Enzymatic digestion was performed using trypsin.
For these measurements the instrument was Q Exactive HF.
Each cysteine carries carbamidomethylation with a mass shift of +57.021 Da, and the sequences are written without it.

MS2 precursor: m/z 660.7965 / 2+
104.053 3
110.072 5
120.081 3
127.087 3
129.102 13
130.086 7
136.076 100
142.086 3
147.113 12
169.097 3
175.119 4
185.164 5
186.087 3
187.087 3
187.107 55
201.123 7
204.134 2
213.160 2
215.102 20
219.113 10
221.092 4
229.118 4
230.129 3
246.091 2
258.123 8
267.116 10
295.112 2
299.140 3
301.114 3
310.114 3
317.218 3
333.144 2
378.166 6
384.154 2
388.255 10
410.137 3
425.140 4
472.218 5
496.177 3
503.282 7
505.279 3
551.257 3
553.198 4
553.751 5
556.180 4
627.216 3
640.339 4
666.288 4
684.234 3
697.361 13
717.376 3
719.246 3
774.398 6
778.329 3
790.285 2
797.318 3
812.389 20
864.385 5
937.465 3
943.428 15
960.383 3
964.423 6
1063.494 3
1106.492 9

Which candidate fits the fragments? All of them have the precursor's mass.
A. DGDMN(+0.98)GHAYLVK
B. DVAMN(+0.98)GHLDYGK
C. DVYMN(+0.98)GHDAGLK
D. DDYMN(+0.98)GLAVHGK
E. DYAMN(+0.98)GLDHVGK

Answer C: DVYMN(+0.98)GHDAGLK. Ion matches (b and y): 1 for A, 5 for B, 13 for C, 2 for D and 2 for E.

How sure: confident, 99%
Peak identities:
| m/z | ion |
|---|---|
| 104.053 | imm(M) |
| 110.072 | imm(H) |
| 129.102 | y1-H2O |
| 130.086 | y1-NH3 |
| 136.076 | imm(Y) |
| 147.113 | y1 |
| 187.107 | a2 |
| 215.102 | b2 |
| 267.116 | internal-YM-CO |
| 295.112 | internal-YM |
| 310.114 | internal-N(+0.98)GH |
| 317.218 | y3 |
| 378.166 | b3 |
| 388.255 | y4 |
| 410.137 | internal-YMN(+0.98) |
| 425.140 | internal-N(+0.98)GHD |
| 472.218 | y9²⁺ |
| 503.282 | y5 |
| 553.751 | y10²⁺ |
| 640.339 | y6 |
| 697.361 | y7 |
| 812.389 | y8 |
| 943.428 | y9 |
| 1106.492 | y10 |